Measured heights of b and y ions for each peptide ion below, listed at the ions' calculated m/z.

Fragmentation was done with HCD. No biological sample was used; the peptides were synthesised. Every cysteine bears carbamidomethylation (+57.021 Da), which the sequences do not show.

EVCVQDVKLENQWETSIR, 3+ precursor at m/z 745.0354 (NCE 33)
175.119 57 y1
229.118 27 b2
288.203 11 y2
375.235 31 y3
389.149 33 b3
476.283 81 y4
488.217 6 b4
605.325 100 y5
702.367 48 y11 2+
751.902 32 y12 2+
791.405 98 y6
809.415 27 y13 2+
830.371 7 b7
873.444 26 y14 2+
919.463 35 y7
922.979 17 y15 2+
1002.994 30 y16 2+
1033.506 71 y8
1162.549 85 y9
1275.633 93 y10
1403.728 34 y11
1502.796 7 y12
1617.823 6 y13

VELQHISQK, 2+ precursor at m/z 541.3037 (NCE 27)
147.113 23 y1
229.118 100 b2
275.171 6 y2
306.677 2 y5 2+
342.202 16 b3
362.203 52 y3
370.706 4 y6 2+
427.248 88 y7 2+
468.251 1 b8 2+
470.261 7 b4
475.287 24 y4
491.769 60 y8 2+
607.320 22 b5
612.346 59 y5
720.404 25 b6
740.405 38 y6
807.436 9 b7
853.489 85 y7
935.495 11 b8
982.532 16 y8

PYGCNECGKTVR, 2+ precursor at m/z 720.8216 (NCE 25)
175.119 17 y1
261.123 14 b2
375.235 13 y3
478.175 12 b4
560.352 13 y5
590.763 100 y10 2+
592.218 10 b5
672.295 52 y11 2+
720.382 60 y6
849.425 13 y7
963.468 11 y8
1180.520 57 y10

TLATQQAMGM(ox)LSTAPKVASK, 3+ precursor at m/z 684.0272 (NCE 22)
147.113 4 y1
215.139 47 b2
234.145 2 y2
286.176 16 b3
350.721 2 y7 2+
387.224 8 b4
444.761 3 y9 2+
515.282 6 b5
603.332 11 y12 2+
629.398 4 y6
643.341 5 b6
668.852 13 y13 2+
704.370 26 y14 2+
714.378 5 b7
768.400 29 y15 2+
801.483 4 y8
823.916 17 b16 2+
832.429 26 y16 2+
845.419 2 b8
882.953 42 y17 2+
888.515 3 y9
902.440 4 b9
918.471 100 y18 2+